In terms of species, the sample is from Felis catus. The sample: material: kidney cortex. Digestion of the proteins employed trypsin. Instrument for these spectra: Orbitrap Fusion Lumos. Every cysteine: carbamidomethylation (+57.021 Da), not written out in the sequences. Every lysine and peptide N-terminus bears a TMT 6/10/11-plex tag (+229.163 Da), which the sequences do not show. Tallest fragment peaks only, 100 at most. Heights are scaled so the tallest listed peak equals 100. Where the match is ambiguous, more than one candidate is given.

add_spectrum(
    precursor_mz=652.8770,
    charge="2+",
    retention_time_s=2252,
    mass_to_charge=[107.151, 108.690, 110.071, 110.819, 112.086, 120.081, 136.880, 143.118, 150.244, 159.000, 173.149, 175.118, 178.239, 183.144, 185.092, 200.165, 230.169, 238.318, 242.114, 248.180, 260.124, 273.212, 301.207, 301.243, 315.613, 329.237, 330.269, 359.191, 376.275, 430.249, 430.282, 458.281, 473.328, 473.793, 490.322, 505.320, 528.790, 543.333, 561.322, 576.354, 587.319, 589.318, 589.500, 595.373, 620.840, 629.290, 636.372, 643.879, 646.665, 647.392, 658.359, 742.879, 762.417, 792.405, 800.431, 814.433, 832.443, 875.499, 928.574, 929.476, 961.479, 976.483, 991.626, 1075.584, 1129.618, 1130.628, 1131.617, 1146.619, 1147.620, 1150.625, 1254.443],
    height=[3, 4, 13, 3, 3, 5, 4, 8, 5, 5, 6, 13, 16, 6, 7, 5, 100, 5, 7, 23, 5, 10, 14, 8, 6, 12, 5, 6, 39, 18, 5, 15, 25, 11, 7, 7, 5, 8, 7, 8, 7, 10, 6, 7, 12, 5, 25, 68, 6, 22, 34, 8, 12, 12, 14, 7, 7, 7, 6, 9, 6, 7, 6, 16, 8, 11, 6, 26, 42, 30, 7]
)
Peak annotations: 376.28 = y1 | 505.32 = y2 | 576.35 = y3 | 647.39 = y4 | 762.42 = y5 | 875.50 = y6 | 301.21 = b1 | 430.25 = b2 | 543.33 = b3 | 658.36 = b4 | 800.43 = b6 | 929.48 = b7 | 273.21 = a1 | 230.17 = tag ion
Possible identities: {"AELDAAEK": "99%"}
Molecular formula: C51[13C]8H99N11[15N]2O19 | Mass error: +0.4 ppm | Explained intensity: 33% | Species: Felis catus